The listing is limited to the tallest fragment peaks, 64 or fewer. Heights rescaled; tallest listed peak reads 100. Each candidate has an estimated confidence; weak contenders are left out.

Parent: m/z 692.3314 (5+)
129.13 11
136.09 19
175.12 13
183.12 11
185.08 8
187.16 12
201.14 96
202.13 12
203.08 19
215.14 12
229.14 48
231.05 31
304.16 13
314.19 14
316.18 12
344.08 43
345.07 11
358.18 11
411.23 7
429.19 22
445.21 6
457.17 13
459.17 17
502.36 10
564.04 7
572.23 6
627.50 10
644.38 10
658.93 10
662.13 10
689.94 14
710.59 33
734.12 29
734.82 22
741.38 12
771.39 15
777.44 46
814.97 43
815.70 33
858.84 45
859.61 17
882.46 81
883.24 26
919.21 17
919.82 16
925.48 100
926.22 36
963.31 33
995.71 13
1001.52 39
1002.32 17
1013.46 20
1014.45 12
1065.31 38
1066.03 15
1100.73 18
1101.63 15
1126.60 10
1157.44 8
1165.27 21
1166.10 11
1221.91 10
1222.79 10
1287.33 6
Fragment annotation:
mz,ion
175.12,y1 +R
304.16,y2 +E
627.50,y5 +GHE
314.19,y5++
741.38,y6 +N
1013.46,y9 +NSA
1126.60,y10 +L
564.04,y10++
1065.31,y18++
710.59,y18+++
1100.73,y19++ +A
734.12,y19+++
1165.27,y20++ +E
777.44,y20+++
1221.91,y21++ +L
814.97,y21+++
1287.33,y22++ +M
925.48,y24+++ +EA
1001.52,y26+++ +DI
229.14,b2 +(ac)-AD
344.08,b3 +D
457.17,b4 +I
572.23,b5 +D
201.14,a2
316.18,a3
429.19,a4
136.09,immonium Y
1014.45,y9 isotope
What it could be:
1. (ac)-ADDIDIEAMLEAPYKKDENKLNSANGHEER (99%)
Modifications: acetylation on the N-terminus | Monoisotopic mass: 3456.6103 Da | Precursor error: +3.0 ppm | Intensity explained: 54% | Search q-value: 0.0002 | Protein: RNA-binding protein 39 (Rbm39, Q8VH51) | Species: Mus musculus | Neutral mass: 3456.621 Da | Stretches of unproven order: A1-D2, E7-A8, P13-K20, N22-A24, G26-E28

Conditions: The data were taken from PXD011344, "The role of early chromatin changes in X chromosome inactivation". Organism(s): Mus musculus. Sample details: strain: TX1072 female embryonic stem cell line or derived clone; material: embryonic stem cell nuclear extract; extract: anti-FLAG immunoprecipitation, on-bead digest. Proteins were subjected to digestion with trypsin. These are HCD spectra acquired on Orbitrap Fusion. Fragment masses are of low resolution, good to about 0.5 m/z.